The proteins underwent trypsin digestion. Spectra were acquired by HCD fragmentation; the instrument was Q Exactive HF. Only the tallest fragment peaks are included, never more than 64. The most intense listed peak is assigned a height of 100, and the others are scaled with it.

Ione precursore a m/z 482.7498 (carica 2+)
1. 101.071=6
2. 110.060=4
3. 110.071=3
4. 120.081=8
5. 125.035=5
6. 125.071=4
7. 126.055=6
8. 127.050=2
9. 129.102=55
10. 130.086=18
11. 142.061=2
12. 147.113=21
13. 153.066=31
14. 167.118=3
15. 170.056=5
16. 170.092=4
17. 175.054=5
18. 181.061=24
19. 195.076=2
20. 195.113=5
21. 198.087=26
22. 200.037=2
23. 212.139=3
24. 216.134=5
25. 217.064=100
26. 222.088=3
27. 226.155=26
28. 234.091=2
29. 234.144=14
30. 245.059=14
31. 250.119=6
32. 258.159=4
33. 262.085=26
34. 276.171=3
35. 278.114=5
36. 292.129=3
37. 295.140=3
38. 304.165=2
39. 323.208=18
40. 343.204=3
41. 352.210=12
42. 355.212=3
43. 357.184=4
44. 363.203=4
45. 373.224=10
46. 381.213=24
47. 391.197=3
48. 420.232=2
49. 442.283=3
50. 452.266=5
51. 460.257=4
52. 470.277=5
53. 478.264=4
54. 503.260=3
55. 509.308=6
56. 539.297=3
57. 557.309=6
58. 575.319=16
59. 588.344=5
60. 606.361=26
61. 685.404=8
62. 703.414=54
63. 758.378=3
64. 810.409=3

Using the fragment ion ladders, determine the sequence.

Neutral mass 963.485 Da (precursor m/z 482.7498, 2+).

y-ion ladder, read starting at the C-terminus, from H2O plus a proton (19.018):
y1 147.113: +128.095 = K
y2 234.144: +87.031 = S
y3 381.213: +147.069 = F
y4 509.308: +128.095 = K
y5 606.361: +97.053 = P
y6 703.414: +97.053 = P
Mass difference, last y ion to MH+: 261.08 = a gap that could be M(+15.99) + N

Putting the steps together: {261.08}PPKFSK. This is not a full sequence.

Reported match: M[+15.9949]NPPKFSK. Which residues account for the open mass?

- M[+15.9949]N: calculated 261.078, observed 261.08
The whole peptide comes to 963.485 Da, against 963.485 measured.

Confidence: very high
Annotated peaks:
120.081,immonium F
129.102,y1-H2O
130.086,y1-NH3
147.113,y1
198.087,b2-CH4SO
216.134,y2-H2O
234.091,a2
234.144,y2
245.059,b2-NH3
262.085,b2
295.140,b3-CH4SO
323.208,PPK internal
343.204,y6-H2O^2+
352.210,y6^2+
363.203,y3-H2O
373.224,PKF internal
381.213,y3
460.257,PKFS internal
470.277,PPKF internal
509.308,y4
557.309,PPKFS internal
606.361,y5
685.404,y6-H2O
703.414,y6